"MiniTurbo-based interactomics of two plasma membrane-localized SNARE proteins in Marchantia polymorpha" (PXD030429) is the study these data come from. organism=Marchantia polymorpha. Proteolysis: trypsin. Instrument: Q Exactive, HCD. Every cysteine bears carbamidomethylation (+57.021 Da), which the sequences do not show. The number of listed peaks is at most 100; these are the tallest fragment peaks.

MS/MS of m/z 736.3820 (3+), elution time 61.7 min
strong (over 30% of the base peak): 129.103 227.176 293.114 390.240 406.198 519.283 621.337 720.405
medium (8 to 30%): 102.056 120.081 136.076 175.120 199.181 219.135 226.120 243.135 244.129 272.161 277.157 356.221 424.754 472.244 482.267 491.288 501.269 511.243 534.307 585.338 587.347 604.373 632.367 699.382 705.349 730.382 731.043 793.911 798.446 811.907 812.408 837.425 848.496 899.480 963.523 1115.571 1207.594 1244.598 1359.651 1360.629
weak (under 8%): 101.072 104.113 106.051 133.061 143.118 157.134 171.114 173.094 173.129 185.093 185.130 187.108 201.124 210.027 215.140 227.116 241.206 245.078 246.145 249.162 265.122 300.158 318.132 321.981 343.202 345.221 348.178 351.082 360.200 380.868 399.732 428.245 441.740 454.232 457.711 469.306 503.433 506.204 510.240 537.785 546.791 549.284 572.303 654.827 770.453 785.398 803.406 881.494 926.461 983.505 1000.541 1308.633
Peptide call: SRLIDNVTTDEDKVSPVYR
Confidence: very high
PTMs: none | Elemental formula: C94H155N27O34 | Calculated mass: 2206.1230 Da | Mass error: +0.5 ppm | Backbone bonds with an ion: 12 of 18 | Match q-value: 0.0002 | Organism: Marchantia polymorpha | Observed mass: 2206.124 Da | Order taken from the database: S1-D5, P16-Y18
Explained peaks: imm(E) = 102.056, imm(Y) = 136.076, internal VT-CO = 173.129, y1 = 175.120, internal SP = 185.093, internal VS = 187.108, internal LI-CO = 199.181, internal VT = 201.124, b2-NH3 = 227.116, internal LI = 227.176, internal DK = 244.129, internal DE = 245.078, internal TTD = 318.132, b7²⁺ = 399.732, y7²⁺ = 424.754, b8-NH3²⁺ = 441.740, internal EDKV = 472.244, y8²⁺ = 482.267, y4 = 534.307, y9-H2O²⁺ = 537.785, y9²⁺ = 546.791, b10-H2O²⁺ = 549.284, b5 = 585.338, y5 = 621.337, y11²⁺ = 654.827, b6 = 699.382, y12²⁺ = 705.349, y6 = 720.405, prec-H2O³⁺ = 730.382, a7 = 770.453, b14-NH3²⁺ = 785.398, b14²⁺ = 793.911, b7 = 798.446, y14-NH3²⁺ = 803.406, y14²⁺ = 811.907, y14²⁺ 13C = 812.408, b15²⁺ = 837.425, y7 = 848.496, b8-H2O = 881.494, b8 = 899.480, b17-H2O²⁺ = 926.461, y8 = 963.523, b9-NH3 = 983.505, b9 = 1000.541, b10 = 1115.571, y10 = 1207.594, b11 = 1244.598, y11 = 1308.633, b12 = 1359.651